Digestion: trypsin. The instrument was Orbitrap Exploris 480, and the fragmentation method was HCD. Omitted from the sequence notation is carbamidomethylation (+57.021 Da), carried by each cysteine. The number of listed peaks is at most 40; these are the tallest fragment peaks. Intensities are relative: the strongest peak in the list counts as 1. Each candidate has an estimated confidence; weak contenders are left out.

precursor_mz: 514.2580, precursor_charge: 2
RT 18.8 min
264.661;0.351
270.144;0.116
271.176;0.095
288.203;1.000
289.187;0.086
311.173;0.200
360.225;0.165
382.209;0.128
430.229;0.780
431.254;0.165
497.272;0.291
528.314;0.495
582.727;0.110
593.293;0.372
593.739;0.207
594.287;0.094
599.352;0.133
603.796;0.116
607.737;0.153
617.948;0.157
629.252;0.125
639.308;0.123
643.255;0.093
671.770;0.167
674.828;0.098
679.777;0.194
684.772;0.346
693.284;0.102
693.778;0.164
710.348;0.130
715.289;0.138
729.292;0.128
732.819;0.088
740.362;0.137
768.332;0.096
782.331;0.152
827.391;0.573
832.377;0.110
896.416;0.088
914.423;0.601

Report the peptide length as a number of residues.
A total of 9 residues.

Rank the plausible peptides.
LSSFYPDAK
Match confidence: 0.99

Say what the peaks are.
270.144 → b3-H2O
430.229 → y4
593.293 → y5
740.362 → y6
827.391 → y7
896.416 → y8-H2O
914.423 → y8